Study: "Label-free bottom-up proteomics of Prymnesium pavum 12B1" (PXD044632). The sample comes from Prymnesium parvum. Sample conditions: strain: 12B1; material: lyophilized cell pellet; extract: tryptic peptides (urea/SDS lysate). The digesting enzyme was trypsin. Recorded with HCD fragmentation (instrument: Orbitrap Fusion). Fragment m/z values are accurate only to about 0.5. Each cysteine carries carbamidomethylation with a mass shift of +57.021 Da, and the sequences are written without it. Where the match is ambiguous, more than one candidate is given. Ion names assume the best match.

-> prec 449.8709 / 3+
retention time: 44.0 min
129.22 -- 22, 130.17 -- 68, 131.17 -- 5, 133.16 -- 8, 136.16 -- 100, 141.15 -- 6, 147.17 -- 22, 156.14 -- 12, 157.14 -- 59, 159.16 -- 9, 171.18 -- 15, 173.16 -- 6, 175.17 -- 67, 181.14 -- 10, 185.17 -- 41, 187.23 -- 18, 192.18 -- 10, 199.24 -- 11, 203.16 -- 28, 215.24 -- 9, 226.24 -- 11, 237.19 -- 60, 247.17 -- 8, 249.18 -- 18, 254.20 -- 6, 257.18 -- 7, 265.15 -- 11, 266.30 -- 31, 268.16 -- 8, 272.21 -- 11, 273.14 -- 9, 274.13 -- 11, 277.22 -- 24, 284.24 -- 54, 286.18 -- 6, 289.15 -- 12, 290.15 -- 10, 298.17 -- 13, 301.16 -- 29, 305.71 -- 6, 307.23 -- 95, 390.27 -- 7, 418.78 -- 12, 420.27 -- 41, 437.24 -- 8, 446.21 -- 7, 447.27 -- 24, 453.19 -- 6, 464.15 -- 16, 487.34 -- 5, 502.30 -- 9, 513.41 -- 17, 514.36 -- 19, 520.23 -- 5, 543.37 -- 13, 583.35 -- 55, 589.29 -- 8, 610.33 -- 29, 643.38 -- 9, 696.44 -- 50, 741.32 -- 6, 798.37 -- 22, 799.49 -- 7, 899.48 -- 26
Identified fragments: 147.17 -> y1, 284.24 -> y2, 447.27 -> y3, 610.33 -> y4, 305.71 -> y4++, 741.32 -> y5, 798.37 -> y6, 899.48 -> y7, 185.17 -> b2, 286.18 -> b3, 129.22 -> y1-H2O, 130.17 -> y1-NH3, 266.30 -> y2-H2O, 268.16 -> b3-H2O, 589.29 -> b6-H2O, 157.14 -> a2, 136.16 -> imm Y, 799.49 -> y6 isotope
Candidate: SPTYTGMYYHK (prob. 99%)
Molecular formula: C62H86N14O18S
Monoisotopic mass: 1346.5965 Da
Intensity explained: 39%
Cleavages seen: 9 of 10
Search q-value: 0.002
Protein match: Uncharacterized protein (AB1Y20_001295, A0AB34K7E0)
Protein positions: 269-279
Neutral mass: 1346.591 Da
Order taken from the database: S1-P2